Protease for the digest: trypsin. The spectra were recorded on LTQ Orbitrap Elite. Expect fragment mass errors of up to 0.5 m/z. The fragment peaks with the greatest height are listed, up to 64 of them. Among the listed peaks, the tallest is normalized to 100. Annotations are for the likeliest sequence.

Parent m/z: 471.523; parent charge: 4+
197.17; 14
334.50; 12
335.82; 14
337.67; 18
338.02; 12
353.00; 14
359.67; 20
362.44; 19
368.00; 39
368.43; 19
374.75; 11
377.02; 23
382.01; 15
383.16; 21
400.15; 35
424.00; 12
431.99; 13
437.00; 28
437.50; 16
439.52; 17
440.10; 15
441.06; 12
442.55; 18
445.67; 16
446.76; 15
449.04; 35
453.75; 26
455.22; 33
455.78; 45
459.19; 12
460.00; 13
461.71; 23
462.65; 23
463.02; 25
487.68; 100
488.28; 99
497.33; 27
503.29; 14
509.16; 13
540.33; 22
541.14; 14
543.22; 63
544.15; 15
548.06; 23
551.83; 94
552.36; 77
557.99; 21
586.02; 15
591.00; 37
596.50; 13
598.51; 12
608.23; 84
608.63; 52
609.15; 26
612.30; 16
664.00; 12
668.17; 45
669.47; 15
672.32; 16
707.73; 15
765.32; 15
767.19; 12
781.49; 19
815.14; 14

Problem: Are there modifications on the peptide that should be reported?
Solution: None.

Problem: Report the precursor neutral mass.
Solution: Multiplying (m/z − 1.00728) by 4 gives a neutral mass of 1882.063 Da.

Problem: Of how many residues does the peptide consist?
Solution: Peptide length = 17 residues.

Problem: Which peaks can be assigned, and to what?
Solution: y8²⁺ at 459.19 | y9²⁺ +G at 487.68 | y10²⁺ +Q at 551.83 | y11²⁺ +I at 608.23 | y12²⁺ +Q at 672.32 | y16³⁺ at 591.00 | b5 at 540.33 | b7 +QI at 781.49 | b8²⁺ +Q at 455.78

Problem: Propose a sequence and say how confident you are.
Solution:
1. LKVQAQIQGDEIRVTGK - 99%

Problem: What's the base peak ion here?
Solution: The signal at m/z 487.68 corresponds to y9²⁺, namely the last 9 residues (GDEIRVTGK), charge 2+.

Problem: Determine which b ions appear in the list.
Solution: b5, b7 and b8.